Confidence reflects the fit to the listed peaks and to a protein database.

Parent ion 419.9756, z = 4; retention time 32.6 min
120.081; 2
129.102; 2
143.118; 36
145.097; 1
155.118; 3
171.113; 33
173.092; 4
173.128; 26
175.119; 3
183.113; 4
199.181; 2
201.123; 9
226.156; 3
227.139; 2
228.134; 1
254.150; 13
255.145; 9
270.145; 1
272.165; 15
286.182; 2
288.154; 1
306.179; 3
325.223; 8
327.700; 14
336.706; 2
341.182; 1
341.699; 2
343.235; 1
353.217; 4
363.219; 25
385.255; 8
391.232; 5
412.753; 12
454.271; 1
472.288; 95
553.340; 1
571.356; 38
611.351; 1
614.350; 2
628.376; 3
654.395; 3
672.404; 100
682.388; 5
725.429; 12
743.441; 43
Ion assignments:
611.351,y5
306.179,y5(2+)
682.388,y6 +A
341.699,y6(2+)
228.134,y6(3+)
226.156,b2 +KP
227.139,y2-NH3
341.182,y3-NH3
Candidate: KPHC(+57.02)GTRSAAPRNPK, highly likely
Matched intensity: 3%
Cleavages seen: 3 of 14
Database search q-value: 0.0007
Protein: Putative uncharacterized protein encoded by LINC00242 (LINC00242, Q5T6M2)
Neutral mass: 1675.873 Da

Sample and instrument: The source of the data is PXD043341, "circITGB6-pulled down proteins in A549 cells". Derived from Homo sapiens. The study asks how the TGFβ-induced circular RNA circITGB6 promotes epithelial-mesenchymal transition and metastasis. Cleavage enzyme: trypsin. Fragment spectra were generated by HCD and measured on Q Exactive.